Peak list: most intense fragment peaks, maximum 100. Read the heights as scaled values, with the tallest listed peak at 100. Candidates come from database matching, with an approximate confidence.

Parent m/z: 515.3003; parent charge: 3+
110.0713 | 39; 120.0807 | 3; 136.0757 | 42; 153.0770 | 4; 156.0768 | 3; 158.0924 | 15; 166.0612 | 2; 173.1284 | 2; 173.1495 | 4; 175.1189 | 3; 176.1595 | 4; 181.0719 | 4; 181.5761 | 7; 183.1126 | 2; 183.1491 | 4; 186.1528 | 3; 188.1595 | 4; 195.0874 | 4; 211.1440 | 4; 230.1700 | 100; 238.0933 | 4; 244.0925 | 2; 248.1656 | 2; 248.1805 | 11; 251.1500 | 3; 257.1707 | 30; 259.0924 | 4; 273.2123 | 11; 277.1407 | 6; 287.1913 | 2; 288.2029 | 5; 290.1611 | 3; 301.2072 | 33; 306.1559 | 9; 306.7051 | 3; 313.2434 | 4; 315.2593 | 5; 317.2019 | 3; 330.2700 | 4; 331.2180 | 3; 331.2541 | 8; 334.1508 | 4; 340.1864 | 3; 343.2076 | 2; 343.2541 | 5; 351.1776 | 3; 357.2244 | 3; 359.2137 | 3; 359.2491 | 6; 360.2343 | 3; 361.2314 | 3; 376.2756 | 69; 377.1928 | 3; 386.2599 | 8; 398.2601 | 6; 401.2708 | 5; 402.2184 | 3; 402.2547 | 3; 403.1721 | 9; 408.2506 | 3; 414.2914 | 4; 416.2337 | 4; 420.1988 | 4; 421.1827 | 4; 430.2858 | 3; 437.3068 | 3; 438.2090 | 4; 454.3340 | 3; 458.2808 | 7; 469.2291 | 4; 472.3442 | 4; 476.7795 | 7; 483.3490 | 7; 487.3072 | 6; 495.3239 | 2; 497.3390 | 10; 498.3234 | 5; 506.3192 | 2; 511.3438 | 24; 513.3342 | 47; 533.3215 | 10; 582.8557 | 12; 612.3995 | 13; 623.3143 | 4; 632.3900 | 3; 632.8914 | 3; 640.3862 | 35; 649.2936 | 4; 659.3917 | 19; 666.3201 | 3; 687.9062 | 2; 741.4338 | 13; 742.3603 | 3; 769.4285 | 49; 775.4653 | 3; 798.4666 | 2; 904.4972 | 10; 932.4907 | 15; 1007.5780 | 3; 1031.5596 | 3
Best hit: [TMT6plex]-APLEEYVHK[TMT6plex]
Estimated confidence: 0.99
PTMs: a TMT 6/10/11-plex tag on the N-terminus and a TMT 6/10/11-plex tag on K9; Cleavages seen: 8 of 8; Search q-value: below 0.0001; Protein's organism: Mus musculus; Observed mass: 1542.879 Da; Order taken from the database: none
Peak identities: 110.0713 Imm-H; 136.0757 Imm-Y; 183.1491 internal PL-28; 211.1440 internal PL; 230.1700 cleaved tag; 257.1707 y2^2+; 259.0924 internal EE; 273.2123 a1; 301.2072 b1; 306.7051 y3^2+; 340.1864 internal PLE; 359.2491 y1-17; 376.2756 y1; 398.2601 b2; 469.2291 internal PLEE; 483.3490 a3; 495.3239 y2-18; 511.3438 b3; 513.3342 y2; 612.3995 y3; 640.3862 b4; 741.4338 a5; 769.4285 b5; 775.4653 y4; 904.4972 a6; 932.4907 b6; 1031.5596 b7

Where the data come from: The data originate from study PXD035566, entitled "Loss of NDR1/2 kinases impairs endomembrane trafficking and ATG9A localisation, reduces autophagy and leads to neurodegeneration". Sample organism: Mus musculus. Sample details: strain: C57BL/6J background; material: hippocampus; time: postnatal day 20; extract: total proteome (phospho-enrichment flow-through), high-pH reversed-phase fraction; tmt mix: 5 control and 5 Ndr1/2 double knockout hippocampi; fraction: high-pH fraction 4. The proteins were cleaved with trypsin. Fragmentation: HCD; instrument: Orbitrap Eclipse.